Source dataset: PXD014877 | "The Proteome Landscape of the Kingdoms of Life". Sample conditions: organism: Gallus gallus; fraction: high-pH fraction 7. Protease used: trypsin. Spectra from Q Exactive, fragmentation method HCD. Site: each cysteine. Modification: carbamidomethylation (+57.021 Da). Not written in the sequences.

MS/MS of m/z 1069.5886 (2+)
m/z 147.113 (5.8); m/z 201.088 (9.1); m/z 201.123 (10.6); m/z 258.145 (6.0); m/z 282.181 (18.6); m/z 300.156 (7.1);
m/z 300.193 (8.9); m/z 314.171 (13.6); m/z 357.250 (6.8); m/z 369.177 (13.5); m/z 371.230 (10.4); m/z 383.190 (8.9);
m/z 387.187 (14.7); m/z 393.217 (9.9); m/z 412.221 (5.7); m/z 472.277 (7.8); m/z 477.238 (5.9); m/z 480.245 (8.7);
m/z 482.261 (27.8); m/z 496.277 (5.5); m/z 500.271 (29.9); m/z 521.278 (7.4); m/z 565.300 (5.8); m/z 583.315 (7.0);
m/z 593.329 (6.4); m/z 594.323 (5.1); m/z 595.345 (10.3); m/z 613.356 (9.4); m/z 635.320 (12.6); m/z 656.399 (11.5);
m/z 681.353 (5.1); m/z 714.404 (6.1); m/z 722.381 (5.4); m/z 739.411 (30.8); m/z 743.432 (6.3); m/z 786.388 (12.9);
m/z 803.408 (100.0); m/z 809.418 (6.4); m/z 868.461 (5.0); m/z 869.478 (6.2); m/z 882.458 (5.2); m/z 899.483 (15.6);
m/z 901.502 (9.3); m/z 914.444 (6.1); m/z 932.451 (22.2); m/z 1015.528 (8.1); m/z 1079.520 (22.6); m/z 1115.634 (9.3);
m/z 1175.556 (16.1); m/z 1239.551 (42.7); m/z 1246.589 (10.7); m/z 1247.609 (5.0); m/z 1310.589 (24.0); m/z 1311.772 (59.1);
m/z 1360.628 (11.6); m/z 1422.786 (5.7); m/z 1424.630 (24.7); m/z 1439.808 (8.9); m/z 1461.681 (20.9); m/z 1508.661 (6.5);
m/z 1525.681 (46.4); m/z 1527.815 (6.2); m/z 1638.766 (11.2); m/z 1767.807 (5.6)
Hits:
* TVSGGPLSQPVTLSASPTTPLK | 90%
Elemental formula: C94H160N24O32
Calculated monoisotopic mass: 2137.1630 Da
Mass error: -0.2 ppm
Backbone bonds with an ion: 8 of 21
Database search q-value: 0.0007
Ions assigned:
y1	147.113
b2	201.123
y3	357.250
b7-H2O	594.323
y6	656.399
b8-H2O	681.353
y7	743.432
b9-H2O	809.418
y9	901.502
y11	1115.634
y14-NH3	1422.786
y14	1439.808